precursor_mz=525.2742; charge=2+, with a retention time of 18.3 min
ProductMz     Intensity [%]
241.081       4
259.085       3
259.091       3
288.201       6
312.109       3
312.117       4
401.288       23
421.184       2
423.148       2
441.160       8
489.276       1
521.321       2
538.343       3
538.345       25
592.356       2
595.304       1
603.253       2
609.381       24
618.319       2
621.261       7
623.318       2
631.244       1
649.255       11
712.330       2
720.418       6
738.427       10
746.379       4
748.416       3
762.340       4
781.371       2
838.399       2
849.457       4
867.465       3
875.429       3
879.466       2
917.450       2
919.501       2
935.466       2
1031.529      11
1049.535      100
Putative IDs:
- (-18.01)-EAEEAHIIR	0.70
Measured neutral mass: 1048.534 Da
Assigned peaks:
1049.535 precursor
538.345 y4
609.381 y5
401.288 y3
649.255 b6
738.427 y6
441.160 b4
621.261 a6
720.418 y6-H2O
288.201 y2
241.081 int(EE-H2O)
849.457 y7-H2O
312.117 b3
762.340 b7
867.465 y7
875.429 b8
259.091 int(EE)
521.321 y4-NH3
592.356 y5-NH3
423.148 b4-H2O
631.244 b6-H2O

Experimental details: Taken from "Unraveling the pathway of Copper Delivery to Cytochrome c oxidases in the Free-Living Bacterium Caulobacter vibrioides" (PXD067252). This one is from Caulobacter vibrioides NA1000. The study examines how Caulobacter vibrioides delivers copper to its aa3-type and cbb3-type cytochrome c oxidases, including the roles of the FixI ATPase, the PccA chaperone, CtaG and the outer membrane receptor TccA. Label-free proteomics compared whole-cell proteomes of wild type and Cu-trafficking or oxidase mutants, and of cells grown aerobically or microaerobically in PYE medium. Experimental condition: strain: NA1000; material: whole cells. Enzyme used for proteolysis: trypsin. Spectrometer: timsTOF Pro.